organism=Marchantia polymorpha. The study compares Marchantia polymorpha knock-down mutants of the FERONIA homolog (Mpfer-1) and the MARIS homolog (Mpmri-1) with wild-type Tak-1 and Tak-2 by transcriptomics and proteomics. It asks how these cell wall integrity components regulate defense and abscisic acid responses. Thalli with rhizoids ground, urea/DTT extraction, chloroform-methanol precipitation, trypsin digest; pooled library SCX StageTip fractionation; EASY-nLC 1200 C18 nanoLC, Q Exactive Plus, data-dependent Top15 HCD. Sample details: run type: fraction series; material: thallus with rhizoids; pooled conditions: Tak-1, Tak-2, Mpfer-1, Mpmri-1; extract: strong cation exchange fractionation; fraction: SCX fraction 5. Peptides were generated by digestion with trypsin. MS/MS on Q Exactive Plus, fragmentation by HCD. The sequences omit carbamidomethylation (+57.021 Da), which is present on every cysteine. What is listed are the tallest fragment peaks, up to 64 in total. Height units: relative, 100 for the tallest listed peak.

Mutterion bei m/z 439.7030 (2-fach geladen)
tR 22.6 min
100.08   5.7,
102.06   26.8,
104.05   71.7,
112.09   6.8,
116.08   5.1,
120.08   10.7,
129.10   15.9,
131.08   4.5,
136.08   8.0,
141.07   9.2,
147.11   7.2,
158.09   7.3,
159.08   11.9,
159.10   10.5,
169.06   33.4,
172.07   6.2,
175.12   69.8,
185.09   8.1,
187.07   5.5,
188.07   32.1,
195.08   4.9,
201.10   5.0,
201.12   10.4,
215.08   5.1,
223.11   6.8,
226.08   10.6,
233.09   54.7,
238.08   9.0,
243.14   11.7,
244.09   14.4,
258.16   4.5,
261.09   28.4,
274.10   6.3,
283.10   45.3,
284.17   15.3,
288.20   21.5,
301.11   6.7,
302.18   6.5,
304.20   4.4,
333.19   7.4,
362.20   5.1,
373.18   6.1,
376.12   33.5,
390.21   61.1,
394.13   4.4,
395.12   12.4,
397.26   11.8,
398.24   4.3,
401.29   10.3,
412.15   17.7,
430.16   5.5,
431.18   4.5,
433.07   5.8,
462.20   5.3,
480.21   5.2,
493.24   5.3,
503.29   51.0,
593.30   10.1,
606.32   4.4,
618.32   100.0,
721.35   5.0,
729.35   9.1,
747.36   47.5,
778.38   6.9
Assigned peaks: 102.06 -> imm(E); 104.05 -> imm(M); 112.09 -> imm(R-17); 131.08 -> internal SA-28; 141.07 -> internal SA-18; 158.09 -> y1-17; 159.08 -> internal SA; 175.12 -> y1; 233.09 -> a2; 243.14 -> y5-18^2; 261.09 -> b2; 333.19 -> y3; 373.18 -> y4-17; 376.12 -> b3; 390.21 -> y4; 503.29 -> y5; 618.32 -> y6; 729.35 -> y7-18; 747.36 -> y7
Leading candidate: MEDIGSAR
Assignment confidence: probable
PTMs: none; Chemical formula: C34H59N11O14S; Mass error: -5.6 ppm; Share of listed intensity explained: 58%; Bonds covered: 6 of 7; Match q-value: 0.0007; Observed mass: 877.391 Da